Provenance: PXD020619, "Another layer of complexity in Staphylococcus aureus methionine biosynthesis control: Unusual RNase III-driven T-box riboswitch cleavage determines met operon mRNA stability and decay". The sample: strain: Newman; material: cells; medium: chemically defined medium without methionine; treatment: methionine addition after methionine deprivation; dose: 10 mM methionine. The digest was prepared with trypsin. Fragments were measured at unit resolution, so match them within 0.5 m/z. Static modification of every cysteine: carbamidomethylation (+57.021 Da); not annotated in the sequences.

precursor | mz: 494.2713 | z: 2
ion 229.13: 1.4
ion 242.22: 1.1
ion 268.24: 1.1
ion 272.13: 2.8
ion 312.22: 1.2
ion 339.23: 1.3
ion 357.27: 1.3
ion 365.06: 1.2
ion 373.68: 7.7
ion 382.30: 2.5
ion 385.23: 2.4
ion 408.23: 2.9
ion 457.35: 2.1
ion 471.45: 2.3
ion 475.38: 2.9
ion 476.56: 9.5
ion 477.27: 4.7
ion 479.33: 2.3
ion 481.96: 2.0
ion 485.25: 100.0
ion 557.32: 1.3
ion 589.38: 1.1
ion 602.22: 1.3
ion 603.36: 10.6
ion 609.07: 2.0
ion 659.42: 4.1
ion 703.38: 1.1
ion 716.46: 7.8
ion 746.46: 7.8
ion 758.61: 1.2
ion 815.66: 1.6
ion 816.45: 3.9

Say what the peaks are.
382.30 = y3 +NIK(+8); 659.42 = y5 +YN; 746.46 = y6 +S; 373.68 = y6++; 479.33 = y4-NH3; 475.38 = b4-NH3; 816.45 = b7-NH3; 485.25 = parent-H2O++

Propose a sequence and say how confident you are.
1. QLSYNNIK(+8), 99%

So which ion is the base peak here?
The ion observed at m/z 485.25 is parent-H2O++. It represents the whole peptide after loss of water.

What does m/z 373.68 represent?
The signal at m/z 373.68 is annotated y6++: the last 6 residues (SYNNIK), charge 2+.

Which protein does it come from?
Bifunctional purine biosynthesis protein PurH (purH, A6QFT1), residues 227 to 234.